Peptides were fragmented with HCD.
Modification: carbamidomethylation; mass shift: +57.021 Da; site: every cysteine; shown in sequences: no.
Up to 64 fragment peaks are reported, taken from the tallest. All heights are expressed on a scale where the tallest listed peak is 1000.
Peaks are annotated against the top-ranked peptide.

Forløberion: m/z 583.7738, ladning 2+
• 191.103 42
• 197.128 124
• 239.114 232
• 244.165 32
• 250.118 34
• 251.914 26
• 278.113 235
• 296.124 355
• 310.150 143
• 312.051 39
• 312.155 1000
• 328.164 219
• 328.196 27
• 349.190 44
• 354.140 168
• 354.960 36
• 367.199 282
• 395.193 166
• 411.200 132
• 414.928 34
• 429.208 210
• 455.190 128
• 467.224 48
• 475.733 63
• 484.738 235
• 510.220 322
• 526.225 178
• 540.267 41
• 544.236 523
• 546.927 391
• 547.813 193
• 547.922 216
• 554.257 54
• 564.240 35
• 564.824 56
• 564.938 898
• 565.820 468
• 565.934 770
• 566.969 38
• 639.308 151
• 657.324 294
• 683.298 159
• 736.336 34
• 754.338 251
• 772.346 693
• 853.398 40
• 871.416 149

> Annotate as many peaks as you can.
312.16 internal PVD, 772.35 y7, 544.24 y5, 296.12 b3, 510.22 b5, 657.32 y6, 367.20 a4, 754.34 y7-18, 484.74 y9^2+, 278.11 b3-18, 239.11 internal TH, 328.16 y3, 429.21 y4, 526.23 y5-18, 354.14 internal DTH, 395.19 b4, 639.31 y6-18, 871.42 y8, 310.15 y3-18, 411.20 y4-18, 455.19 internal DTHT, 197.13 internal PV, 475.73 y9-18^2+, 467.22 internal IDTH, 191.10 y2, 540.27 internal PVDID, 853.40 y8-18

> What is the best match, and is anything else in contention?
{"[Gln->pyro-Glu]-QSPVDIDTHTA": "99%"}

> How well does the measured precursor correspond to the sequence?
Since the calculated m/z is 583.7698, the error works out to +6.8 ppm.